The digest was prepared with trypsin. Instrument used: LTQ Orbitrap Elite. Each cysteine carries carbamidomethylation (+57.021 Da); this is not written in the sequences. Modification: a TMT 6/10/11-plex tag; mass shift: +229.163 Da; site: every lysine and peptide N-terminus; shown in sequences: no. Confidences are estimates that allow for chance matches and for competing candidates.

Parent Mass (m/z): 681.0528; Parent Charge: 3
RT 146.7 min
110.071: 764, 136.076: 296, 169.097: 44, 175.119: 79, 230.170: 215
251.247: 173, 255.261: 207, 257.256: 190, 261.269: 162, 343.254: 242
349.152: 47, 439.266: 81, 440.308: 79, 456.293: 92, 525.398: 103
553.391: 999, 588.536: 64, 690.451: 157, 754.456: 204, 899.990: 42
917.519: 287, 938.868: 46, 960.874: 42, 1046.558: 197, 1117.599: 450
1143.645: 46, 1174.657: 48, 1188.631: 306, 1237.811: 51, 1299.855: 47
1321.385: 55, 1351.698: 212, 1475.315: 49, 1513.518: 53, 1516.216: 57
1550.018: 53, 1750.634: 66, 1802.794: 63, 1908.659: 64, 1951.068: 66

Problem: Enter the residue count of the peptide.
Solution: The peptide is 16 residues long.

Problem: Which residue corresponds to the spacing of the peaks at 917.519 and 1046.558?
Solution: Gap 129.039: glutamate (E), residue mass 129.043.

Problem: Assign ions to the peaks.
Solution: 175.119 is y1 +R, 456.293 is y4 +PAL, 754.456 is y7 +GQL, 917.519 is y8 +Y, 1046.558 is y9 +E, 1117.599 is y10 +A, 1188.631 is y11 +A, 1351.698 is y12 +Y, 343.254 is b1 +I, 440.308 is b2 +P, 553.391 is b3 +L, 690.451 is b4 +H, 439.266 is y4-NH3, 525.398 is a3, 169.097 is PA internal, 349.152 is YGQ internal, 110.071 is imm(H), 136.076 is imm(Y), 230.170 is cleaved tag

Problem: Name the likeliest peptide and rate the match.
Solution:
- IPLHYAAEYGQLPALR [firm]

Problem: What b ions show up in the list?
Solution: b1, b2, b3 and b4.

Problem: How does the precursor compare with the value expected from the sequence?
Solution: The mass error is +0.3 ppm, as the calculated m/z is 681.0526.

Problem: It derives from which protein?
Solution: Uncharacterized protein (MGAL_10B005399, A0A8B6FD06), residues 169 to 184.